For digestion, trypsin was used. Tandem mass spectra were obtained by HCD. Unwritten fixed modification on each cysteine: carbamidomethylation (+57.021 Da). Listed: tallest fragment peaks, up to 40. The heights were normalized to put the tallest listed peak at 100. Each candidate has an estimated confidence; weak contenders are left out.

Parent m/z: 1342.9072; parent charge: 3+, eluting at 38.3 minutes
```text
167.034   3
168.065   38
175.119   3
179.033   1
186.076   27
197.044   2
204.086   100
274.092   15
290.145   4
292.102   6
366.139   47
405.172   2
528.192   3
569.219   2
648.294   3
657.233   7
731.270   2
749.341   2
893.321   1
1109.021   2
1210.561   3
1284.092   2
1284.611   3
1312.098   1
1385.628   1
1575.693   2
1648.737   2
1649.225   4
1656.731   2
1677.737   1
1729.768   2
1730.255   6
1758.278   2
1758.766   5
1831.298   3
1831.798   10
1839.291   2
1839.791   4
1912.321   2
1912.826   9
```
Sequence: SLGSGGSVSQLFSNFTGSVDDR, glycosylated (about 1810 Da of glycan, composition uncertain)
Est. probability: 90%
Fragment annotation: 168.065 oxonium HexNAc-2H2O | 175.119 y1 | 186.076 oxonium HexNAc-H2O | 204.086 oxonium HexNAc | 290.145 y2 | 366.139 oxonium HexHexNAc | 405.172 y3 | 528.192 oxonium Hex2HexNAc | 648.294 y6 | 749.341 y7 | 1109.021 Y0^2+ | 1210.561 Y1^2+ | 1312.098 Y2^2+